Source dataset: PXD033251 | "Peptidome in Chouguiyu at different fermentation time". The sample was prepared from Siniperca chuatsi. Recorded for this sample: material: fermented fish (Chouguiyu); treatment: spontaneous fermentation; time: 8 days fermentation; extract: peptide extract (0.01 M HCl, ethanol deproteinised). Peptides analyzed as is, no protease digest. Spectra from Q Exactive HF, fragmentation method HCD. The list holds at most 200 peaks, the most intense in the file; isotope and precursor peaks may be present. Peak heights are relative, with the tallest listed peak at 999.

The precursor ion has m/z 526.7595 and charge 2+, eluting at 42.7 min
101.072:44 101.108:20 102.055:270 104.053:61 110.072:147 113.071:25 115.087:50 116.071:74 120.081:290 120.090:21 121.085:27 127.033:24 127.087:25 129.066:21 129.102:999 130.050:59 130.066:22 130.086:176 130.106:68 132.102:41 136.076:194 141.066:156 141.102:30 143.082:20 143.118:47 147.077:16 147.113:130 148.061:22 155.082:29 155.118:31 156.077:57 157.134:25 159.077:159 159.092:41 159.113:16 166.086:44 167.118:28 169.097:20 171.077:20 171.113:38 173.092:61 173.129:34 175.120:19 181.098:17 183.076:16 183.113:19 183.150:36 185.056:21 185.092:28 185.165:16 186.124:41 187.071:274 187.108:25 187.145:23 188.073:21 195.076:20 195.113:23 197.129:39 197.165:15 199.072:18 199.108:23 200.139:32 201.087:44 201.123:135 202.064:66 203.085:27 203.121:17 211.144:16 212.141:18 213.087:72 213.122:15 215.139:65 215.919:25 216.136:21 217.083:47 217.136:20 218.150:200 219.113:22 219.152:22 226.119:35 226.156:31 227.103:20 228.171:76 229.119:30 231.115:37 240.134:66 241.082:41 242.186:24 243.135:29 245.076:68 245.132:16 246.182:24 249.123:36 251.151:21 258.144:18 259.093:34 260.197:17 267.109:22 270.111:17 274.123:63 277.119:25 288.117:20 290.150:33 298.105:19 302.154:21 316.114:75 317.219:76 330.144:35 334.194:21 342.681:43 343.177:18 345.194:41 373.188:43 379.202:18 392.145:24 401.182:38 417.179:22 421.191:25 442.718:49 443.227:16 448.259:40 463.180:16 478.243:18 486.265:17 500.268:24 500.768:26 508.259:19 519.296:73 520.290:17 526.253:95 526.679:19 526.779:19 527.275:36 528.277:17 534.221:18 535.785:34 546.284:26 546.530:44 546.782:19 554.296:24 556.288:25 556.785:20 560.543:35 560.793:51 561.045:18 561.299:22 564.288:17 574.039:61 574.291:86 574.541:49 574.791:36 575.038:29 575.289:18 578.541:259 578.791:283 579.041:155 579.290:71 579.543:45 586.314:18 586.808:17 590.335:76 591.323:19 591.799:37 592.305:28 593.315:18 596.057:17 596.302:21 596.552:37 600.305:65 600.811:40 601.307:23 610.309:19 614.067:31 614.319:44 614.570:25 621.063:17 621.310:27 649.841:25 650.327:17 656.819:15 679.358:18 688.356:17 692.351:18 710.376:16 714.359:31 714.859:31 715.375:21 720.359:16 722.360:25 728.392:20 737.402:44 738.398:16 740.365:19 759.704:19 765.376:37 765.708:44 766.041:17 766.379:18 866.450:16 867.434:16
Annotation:
218.150  y2 +KA
317.219  y3 +V
448.259  y4 +M
519.296  y5 +A
590.335  y6 +A
737.402  y7 +F
866.450  y8 +E
187.071  b2 +AD
316.114  b3 +E
463.180  b4 +F
534.221  b5 +A
200.139  y2-H2O
201.123  y2-NH3
298.105  b3-H2O
159.077  a2
288.117  a3
274.123  internal-AAM
290.150  internal-FAA
302.154  internal-AMV
373.188  internal-AAMV
392.145  internal-DEF
421.191  internal-FAAM
101.108  K immonium
102.055  E immonium
104.053  M immonium
120.081  F immonium
121.085  F immonium iso1
188.073  b2 iso1
219.152  y2 iso1
Sequence: ADEFAAMVKA [99%]
Modified residues: none | Formula: C46H73N11O15S | Theoretical neutral mass: 1051.5008 Da | Explained intensity: 23% | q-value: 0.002 | Source protein: Parvalbumin (D2KQG1) | Location: 100-109 | Residues whose order the peaks leave open: A1-D2, K9-A10